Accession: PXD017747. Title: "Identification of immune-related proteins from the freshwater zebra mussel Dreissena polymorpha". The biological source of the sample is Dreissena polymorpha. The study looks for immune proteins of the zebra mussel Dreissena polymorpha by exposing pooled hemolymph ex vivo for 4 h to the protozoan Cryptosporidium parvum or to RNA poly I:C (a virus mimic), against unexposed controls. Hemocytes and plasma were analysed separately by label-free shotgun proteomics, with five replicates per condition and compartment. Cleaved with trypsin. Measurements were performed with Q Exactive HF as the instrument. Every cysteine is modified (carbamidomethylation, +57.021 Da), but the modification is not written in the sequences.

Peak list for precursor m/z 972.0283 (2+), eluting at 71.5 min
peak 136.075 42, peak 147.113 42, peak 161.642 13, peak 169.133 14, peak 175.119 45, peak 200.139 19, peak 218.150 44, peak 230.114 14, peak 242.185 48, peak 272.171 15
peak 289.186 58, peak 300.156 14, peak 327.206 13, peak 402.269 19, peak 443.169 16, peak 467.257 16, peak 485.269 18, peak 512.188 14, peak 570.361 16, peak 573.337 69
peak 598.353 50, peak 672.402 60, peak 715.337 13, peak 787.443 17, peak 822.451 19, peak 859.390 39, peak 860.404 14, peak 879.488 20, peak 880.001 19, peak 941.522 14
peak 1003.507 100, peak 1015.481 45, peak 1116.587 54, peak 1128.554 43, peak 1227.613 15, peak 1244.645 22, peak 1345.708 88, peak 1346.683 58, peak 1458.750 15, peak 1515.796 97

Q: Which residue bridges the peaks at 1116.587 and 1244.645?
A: The gap amounts to 128.058; the matching residue is glutamine (Q) at residue mass 128.059.

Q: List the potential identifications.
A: ADLKGLTQISEDVGNLAAK [99%]

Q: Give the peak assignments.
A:
147.113 → y1
200.139 → y2-H2O
218.150 → y2
230.114 → int. TQ
242.185 → int. LK
289.186 → y3
300.156 → b3
402.269 → y4
467.257 → b5-H2O
485.269 → b5
570.361 → a6
573.337 → y6
598.353 → b6
672.402 → y7
787.443 → y8
822.451 → y16^2
1003.507 → y10
1116.587 → y11
1227.613 → y12-NH3
1244.645 → y12
1345.708 → y13
1515.796 → y15

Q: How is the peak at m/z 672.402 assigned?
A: It is y7 at m/z 672.402: the last 7 residues (VGNLAAK), charge 1+.

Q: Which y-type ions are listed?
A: y1, y2, y3, y4, y6, y7, y8, y10, y11, y12, y13, y15 and y16.

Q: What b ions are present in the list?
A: b3, b5 and b6.

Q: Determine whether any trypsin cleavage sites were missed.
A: Cleavage did not occur after K4; the total is 1.